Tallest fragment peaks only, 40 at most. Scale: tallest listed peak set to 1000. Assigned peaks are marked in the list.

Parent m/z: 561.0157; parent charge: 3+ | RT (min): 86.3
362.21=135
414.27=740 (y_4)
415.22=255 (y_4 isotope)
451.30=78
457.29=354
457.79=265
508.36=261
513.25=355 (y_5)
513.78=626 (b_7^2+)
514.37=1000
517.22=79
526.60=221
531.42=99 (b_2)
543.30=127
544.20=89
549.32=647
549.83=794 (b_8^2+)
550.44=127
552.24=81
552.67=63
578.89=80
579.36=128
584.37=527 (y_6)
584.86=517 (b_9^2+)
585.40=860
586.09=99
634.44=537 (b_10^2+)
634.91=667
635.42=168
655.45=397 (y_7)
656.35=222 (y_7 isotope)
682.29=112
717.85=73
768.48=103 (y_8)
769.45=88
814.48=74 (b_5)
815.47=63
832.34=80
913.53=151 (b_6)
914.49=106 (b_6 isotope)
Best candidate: (+304.21)-LIPGEVIAAVPAAR
Probability correct: 99%
Modified residues: a TMTpro tag on the N-terminus
Chemical formula: C71[13C]7H134N18[15N]2O20
Mass error: -0.4 ppm
Share of listed intensity explained: 48%
Backbone bonds with an ion: 7 of 13
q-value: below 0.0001
Source protein: Putative integral membrane protein (KY5_4657c, A0A291QE11)
Taxon: Streptomyces formicae
Measured neutral mass: 1680.025 Da
Order taken from the database: L1-I2, P3-E5, P11-R14

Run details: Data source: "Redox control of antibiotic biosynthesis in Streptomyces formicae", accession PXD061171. This sample is of Streptomyces formicae origin. Experimental condition: material: whole-cell biomass; medium: SFM agar; time: 5 days growth. The digestion used trypsin. Acquisition details: instrument Orbitrap Eclipse, fragmentation CID. Fragment tolerance: 0.5 m/z.